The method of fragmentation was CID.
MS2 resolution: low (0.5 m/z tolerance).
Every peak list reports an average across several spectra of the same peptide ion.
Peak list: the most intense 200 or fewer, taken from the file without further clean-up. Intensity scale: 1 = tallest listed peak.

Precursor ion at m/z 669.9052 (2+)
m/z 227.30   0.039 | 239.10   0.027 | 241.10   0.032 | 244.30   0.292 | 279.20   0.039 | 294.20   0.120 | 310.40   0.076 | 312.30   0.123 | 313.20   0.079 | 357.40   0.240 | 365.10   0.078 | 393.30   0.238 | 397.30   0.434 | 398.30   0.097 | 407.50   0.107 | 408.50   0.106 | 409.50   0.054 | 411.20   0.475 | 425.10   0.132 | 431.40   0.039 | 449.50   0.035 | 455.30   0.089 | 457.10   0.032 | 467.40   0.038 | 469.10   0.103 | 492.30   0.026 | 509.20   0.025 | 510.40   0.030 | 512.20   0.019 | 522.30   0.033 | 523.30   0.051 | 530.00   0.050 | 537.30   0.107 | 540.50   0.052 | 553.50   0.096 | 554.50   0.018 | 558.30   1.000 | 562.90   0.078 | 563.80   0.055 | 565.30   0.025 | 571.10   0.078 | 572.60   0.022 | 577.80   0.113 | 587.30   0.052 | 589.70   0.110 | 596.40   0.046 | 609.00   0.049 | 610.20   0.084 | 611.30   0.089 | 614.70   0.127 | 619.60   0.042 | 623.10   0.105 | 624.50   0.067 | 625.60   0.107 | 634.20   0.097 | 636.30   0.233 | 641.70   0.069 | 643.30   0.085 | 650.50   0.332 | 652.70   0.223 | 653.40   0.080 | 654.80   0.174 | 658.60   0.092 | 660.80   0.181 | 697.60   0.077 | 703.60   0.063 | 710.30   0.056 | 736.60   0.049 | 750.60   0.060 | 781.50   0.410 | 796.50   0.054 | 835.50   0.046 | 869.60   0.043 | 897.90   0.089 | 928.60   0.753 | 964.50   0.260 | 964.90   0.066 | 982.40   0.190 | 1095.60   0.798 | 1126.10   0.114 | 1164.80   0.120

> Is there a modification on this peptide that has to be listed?
Yes, the peptide is modified: cyclisation to pyroglutamate on Q1.

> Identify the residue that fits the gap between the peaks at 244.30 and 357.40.
A residue mass of 113.08, that of leucine or isoleucine (L/I), matches the observed gap of 113.10.

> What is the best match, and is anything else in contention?
Q(-17.03)LSVFLPTIIPK
Posterior probability: 99%

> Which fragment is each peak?
m/z 244.30: y2 +PK
m/z 357.40: y3 +I
m/z 781.50: y7
m/z 928.60: y8 +F
m/z 614.70: y11(2+) +LSV
m/z 312.30: b3 +Q(-17.03)LS
m/z 411.20: b4 +V
m/z 558.30: b5 +F
m/z 869.60: b8 +LPT
m/z 982.40: b9 +I
m/z 1095.60: b10 +I
m/z 294.20: b3-H2O
m/z 393.30: b4-H2O
m/z 653.40: b6-H2O
m/z 964.50: b9-H2O
m/z 660.80: prec-H2O(2+)

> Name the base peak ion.
The annotation at m/z 558.30 is b5, which stands for the first 5 residues (QLSVF), charge 1+.

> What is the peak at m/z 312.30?
m/z 312.30 = b3; the first 3 residues (QLS), charge 1+.

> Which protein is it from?
eIF-2-alpha kinase activator gcn1 (gcn1, Q10105), residues 1515 to 1526.

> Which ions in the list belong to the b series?
b3, b4, b5, b8, b9 and b10.